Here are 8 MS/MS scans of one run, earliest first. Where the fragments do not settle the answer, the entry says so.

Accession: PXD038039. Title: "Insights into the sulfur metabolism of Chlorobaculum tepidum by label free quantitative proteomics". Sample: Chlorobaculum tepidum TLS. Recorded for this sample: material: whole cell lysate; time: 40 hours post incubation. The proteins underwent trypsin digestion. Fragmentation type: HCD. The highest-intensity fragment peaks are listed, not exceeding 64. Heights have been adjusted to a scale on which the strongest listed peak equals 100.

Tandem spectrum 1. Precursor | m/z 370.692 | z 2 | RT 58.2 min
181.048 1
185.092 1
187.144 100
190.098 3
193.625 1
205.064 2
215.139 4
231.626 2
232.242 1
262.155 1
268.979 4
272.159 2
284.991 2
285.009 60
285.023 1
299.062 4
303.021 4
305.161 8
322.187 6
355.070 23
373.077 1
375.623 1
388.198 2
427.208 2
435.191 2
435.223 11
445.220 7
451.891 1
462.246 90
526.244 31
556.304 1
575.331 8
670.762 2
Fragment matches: none
Best candidate: no reliable match

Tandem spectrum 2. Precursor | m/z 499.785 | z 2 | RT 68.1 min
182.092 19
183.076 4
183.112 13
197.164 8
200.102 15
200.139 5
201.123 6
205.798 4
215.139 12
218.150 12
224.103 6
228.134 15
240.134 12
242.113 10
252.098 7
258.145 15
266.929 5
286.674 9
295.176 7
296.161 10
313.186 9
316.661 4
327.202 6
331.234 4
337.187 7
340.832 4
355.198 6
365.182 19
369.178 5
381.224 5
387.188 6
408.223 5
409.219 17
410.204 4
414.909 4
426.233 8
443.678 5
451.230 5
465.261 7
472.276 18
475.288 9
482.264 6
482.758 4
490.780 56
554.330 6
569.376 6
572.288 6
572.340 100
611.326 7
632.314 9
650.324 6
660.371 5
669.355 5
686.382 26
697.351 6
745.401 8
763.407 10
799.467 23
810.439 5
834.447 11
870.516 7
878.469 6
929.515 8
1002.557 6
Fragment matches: none
Best candidate: no reliable match

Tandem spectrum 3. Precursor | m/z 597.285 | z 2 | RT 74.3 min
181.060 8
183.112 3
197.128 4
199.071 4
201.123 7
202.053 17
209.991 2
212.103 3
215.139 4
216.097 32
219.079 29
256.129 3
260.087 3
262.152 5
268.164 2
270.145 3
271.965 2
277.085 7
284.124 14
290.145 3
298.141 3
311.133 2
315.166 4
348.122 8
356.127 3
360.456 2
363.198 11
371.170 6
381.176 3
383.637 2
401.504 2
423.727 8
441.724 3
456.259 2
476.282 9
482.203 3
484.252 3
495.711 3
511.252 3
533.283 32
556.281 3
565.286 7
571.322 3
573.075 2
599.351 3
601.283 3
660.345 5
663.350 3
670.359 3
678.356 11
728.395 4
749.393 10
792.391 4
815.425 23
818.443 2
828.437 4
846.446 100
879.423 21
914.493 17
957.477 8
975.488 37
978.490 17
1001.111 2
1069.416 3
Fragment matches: none
Best candidate: not identified

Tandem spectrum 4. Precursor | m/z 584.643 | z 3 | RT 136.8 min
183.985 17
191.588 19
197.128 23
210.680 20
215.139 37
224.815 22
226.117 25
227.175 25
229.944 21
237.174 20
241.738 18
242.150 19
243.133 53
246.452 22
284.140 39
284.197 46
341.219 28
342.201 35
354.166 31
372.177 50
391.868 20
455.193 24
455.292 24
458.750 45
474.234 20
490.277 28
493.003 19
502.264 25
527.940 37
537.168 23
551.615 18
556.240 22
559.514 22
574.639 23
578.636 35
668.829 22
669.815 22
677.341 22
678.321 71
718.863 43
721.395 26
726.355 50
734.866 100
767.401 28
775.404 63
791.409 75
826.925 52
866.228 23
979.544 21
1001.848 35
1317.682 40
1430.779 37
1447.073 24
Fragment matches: none
Best candidate: no confident match

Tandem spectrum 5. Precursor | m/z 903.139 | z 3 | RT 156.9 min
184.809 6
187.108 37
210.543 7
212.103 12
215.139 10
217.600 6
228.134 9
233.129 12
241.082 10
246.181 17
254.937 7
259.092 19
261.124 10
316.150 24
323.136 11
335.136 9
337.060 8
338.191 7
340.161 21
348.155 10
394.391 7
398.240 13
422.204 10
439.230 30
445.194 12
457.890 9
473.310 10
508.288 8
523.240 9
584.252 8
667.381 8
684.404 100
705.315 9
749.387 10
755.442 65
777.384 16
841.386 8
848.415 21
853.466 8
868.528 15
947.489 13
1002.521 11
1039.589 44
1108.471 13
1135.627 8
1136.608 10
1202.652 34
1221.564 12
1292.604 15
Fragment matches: none
Best candidate: unknown
Seems to contain ions of: SVEEPYSTTGGLAVLYGNLAPNGAVVK (3+), giving 187.108 b2, 246.181 y2, 316.150 b3, 445.194 b4, 473.310 y5, 684.404 y7, 755.442 y8, 868.528 y9, 1039.589 y11, 1202.652 y12, 1221.564 b12, 1292.604 b13

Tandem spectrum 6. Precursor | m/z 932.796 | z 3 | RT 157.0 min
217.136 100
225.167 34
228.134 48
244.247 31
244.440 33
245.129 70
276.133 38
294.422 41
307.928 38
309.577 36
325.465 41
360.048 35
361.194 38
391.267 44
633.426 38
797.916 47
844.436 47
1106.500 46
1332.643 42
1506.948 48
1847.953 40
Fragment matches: none
Best candidate: no reliable match

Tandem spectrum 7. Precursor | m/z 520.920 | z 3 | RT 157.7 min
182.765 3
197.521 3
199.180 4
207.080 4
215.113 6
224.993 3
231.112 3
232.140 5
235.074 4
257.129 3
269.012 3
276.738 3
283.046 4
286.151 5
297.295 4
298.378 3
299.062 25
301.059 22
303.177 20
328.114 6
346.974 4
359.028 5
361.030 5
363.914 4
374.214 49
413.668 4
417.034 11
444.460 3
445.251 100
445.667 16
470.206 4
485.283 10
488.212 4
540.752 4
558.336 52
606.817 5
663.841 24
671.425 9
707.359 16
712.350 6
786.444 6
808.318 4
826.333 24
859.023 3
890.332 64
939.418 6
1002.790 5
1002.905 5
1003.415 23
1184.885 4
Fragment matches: none
Best candidate: unknown

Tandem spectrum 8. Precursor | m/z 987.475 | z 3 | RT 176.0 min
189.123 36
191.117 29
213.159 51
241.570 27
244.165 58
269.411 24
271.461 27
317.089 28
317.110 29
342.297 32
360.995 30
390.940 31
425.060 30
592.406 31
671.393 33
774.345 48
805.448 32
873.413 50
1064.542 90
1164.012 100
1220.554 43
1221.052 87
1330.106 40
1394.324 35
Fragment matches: none
Best candidate: unidentified